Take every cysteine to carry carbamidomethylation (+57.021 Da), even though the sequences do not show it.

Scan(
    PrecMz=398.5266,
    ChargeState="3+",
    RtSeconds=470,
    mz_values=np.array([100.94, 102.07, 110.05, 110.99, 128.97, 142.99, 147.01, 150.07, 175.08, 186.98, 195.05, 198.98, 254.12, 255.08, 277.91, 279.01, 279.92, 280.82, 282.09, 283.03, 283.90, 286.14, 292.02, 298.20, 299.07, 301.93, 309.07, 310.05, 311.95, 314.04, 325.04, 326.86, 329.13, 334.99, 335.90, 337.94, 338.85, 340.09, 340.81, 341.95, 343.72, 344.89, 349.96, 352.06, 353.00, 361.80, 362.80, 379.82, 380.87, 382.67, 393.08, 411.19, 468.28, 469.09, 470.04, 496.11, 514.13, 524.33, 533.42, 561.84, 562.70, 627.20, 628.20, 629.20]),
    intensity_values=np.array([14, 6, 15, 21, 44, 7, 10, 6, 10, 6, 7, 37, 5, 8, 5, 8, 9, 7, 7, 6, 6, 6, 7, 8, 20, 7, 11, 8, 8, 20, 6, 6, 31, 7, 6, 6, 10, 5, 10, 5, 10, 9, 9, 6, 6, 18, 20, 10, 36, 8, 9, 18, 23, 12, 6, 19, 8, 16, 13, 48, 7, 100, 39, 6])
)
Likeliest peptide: QEDCVVMKGK 55%
Peak labels:
mz,ion
100.94,a1
128.97,y1-H2O
147.01,y1
314.04,y3-H2O
411.19,y7^2+
496.11,b8^2+
524.33,b9^2+ or y9-H2O^2+
533.42,y9^2+

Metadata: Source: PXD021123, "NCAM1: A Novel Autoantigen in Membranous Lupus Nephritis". The sample analysed here came from Homo sapiens. The sample: material: frozen kidney biopsy tissue; extract: IgG co-immunoprecipitation (protein G beads). Proteolytic enzyme: trypsin. The instrument used was Orbitrap Fusion Lumos. Fragments were measured at unit resolution, so match them within 0.5 m/z.